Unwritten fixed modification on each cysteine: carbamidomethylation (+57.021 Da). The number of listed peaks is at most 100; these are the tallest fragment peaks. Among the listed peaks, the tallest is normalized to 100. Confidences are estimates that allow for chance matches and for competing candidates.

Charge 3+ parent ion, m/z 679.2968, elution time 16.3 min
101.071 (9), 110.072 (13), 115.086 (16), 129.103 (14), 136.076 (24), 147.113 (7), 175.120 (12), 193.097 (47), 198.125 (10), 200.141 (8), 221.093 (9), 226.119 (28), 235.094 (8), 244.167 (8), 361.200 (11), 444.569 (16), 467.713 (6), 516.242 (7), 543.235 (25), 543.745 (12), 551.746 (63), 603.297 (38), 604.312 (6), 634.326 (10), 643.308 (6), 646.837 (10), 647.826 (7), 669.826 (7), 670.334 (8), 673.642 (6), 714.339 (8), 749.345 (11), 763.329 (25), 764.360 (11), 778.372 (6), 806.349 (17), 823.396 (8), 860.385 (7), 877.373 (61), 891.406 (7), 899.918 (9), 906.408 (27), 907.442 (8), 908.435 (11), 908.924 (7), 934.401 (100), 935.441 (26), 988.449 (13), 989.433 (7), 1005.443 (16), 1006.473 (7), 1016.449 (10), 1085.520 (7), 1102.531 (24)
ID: GYGAREN(deam)GQPQNCGGQWR
Probability correct: 98%
Molecular formula: C83H122N30O29S
Mass error: -1.4 ppm
Cleavages seen: 9 of 17
Protein's organism: Homo sapiens
Neutral mass: 2034.869 Da
Ions assigned:
175.12 → y1
361.20 → y2
603.30 → y5
763.33 → y6
877.37 → y7
1005.44 → y8
551.75 → y9 2+
221.09 → b2
806.35 → b8
934.40 → b9
467.71 → b9 2+
543.24 → y9-NH3 2+
193.10 → a2
906.41 → a9
198.13 → internal QP-CO
226.12 → internal QP
101.07 → imm(Q)
136.08 → imm(Y)

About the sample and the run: Origin (species): Homo sapiens. Proteins were cut into peptides with trypsin. Dissociation method: HCD.